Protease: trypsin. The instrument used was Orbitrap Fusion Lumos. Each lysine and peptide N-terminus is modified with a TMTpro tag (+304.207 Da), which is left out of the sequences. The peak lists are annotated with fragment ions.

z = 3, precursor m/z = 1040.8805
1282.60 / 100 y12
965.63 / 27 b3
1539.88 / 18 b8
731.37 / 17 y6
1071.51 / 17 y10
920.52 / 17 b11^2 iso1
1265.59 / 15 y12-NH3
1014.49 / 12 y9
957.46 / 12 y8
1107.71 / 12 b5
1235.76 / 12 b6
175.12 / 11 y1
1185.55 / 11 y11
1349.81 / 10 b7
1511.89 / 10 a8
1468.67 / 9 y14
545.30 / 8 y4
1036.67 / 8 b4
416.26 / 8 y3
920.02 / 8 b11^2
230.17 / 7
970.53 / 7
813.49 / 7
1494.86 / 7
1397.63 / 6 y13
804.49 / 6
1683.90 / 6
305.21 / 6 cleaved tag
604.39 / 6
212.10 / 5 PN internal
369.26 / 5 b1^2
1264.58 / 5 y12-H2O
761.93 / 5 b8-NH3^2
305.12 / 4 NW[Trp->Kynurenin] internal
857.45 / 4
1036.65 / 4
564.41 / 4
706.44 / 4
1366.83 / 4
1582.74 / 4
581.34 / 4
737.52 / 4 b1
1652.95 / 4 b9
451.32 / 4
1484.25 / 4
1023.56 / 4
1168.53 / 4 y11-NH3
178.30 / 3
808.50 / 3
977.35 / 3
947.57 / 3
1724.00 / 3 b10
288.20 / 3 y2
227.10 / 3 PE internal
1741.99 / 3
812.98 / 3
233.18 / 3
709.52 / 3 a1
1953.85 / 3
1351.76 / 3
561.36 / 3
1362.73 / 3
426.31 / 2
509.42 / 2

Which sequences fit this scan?
KIDAAQNW[Trp->Kynurenin]LADPNGGPEGEEQIR
Conf.: 90%

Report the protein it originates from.
Vinculin (Vcl, Q64727), residues 387 to 409.

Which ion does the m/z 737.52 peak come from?
m/z 737.52: b1, the first residue (K), charge 1+.

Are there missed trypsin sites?
Number missed: 1, directly after K1.

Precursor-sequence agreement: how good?
Referenced to the computed m/z of 1040.8784, the error is +2.0 ppm.